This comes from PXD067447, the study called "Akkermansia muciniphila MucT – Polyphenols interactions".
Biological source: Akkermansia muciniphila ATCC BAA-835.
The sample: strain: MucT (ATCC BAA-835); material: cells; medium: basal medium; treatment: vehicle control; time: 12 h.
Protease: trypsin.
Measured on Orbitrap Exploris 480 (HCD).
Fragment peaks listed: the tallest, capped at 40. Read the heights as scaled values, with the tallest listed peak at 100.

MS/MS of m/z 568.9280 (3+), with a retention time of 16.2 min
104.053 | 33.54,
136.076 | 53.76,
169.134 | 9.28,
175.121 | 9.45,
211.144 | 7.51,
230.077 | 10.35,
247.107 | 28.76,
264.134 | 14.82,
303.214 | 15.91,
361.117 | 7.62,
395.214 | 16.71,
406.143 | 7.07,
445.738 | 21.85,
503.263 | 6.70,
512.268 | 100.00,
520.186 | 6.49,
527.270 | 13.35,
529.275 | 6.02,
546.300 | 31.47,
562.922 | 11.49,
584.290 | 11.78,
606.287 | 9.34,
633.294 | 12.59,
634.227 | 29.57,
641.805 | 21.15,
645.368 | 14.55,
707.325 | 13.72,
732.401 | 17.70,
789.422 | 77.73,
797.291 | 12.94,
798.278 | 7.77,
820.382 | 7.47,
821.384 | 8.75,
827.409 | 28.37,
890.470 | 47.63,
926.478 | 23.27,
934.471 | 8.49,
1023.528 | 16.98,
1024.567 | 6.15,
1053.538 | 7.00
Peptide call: QYMDNYTGSVNEKR
Match confidence: 99%
Other possibilities: none
Elemental formula: C71H109N21O26S | Mass error: +2.8 ppm | Share of listed intensity explained: 67% | Measured neutral mass: 1703.762 Da | Residues the ladder does not order: Q1-Y2, N11-E12
Peak identities:
175.121 y1
303.214 y2
546.300 y4
645.368 y5
732.401 y6
789.422 y7
395.214 y7 2+
890.470 y8
445.738 y8 2+
1053.538 y9
527.270 y9 2+
584.290 y10 2+
641.805 y11 2+
707.325 y12 2+
529.275 y4-NH3
633.294 y11-NH3 2+
406.143 b3-NH3
520.186 b4-H2O
634.227 b5-H2O
797.291 b6-H2O
798.278 b6-NH3
264.134 a2
562.922 p-H2O 3+
230.077 int. DN
361.117 int. MDN
104.053 imm(M)
136.076 imm(Y)